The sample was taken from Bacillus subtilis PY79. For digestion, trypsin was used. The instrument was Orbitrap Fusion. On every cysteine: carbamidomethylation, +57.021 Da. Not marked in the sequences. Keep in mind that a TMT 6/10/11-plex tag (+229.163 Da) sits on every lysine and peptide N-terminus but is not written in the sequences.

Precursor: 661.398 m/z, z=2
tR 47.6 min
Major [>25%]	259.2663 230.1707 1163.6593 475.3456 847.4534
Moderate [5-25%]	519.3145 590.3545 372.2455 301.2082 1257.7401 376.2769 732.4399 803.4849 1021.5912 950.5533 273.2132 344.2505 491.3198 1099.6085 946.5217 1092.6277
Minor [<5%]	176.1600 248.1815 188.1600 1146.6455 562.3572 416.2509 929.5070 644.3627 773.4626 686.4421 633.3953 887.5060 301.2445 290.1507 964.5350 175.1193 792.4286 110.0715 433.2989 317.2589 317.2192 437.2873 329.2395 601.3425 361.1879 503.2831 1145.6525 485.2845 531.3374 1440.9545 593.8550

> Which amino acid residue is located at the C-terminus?
Lysine, K.

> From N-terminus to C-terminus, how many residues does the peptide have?
It has 9 residues.

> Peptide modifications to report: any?
None.

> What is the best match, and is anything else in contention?
AAFAAADVK - 99%

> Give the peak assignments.
230.17	cleaved tag
273.21	a1
290.15	internal-AFA
301.21	b1
344.25	a2
361.19	internal-AFAA
372.25	b2
376.28	y1
475.35	y2
491.32	a3
519.31	b3
562.36	a4
590.35	b4
803.48	y6
847.45	b7
946.52	b8
950.55	y7
1021.59	y8

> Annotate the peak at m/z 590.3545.
Peak m/z 590.3545 -> b4: the first 4 residues (AAFA), charge 1+.